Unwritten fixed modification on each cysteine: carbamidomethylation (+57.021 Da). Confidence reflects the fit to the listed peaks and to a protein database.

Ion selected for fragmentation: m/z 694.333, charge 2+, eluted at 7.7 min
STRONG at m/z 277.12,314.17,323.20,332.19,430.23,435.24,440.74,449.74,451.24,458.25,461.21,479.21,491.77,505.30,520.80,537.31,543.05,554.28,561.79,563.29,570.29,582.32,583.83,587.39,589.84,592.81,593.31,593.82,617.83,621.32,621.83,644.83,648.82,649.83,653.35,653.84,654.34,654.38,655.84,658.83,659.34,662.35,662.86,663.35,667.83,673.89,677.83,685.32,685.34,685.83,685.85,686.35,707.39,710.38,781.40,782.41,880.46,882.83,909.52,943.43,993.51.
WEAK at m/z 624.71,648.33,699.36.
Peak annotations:
m/z 314.17: y4-H2O
m/z 332.19: y4 or b3-H2O
m/z 451.24: a4
m/z 461.21: b4-H2O
m/z 479.21: b4
m/z 582.32: y6
m/z 592.81: b11^2
m/z 593.31: y12^2
m/z 621.32: b12^2
m/z 653.35: y7
m/z 685.34: p-H2O^2
m/z 710.38: y8
m/z 781.40: y9
m/z 782.41: y9 isotope
m/z 909.52: y10
m/z 943.43: b9
Top candidate: TTM(ox)EKAGAHLQGGA - secure, 99%
Mods: oxidation on M3; Elemental formula: C56H94N18O21S; Monoisotopic mass: 1386.6562 Da; From protein: Glyceraldehyde-3-phosphate dehydrogenase (GAPDH, P04406); Protein positions: 103-116; Organism: Homo sapiens; Termini: one end was not made by the enzyme; Residues the ladder does not order: M3-E4, L10-Q11, G13-A14

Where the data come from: The sample material stems from Homo sapiens. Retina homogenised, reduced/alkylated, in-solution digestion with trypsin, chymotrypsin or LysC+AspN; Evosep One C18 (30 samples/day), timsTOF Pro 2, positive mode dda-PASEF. Sample conditions: material: neural retina; clinical group: healthy (no visual impairment). Protein cleavage by chymotrypsin. Which instrument? timsTOF Pro 2. Fragment m/z values are accurate only to about 0.5.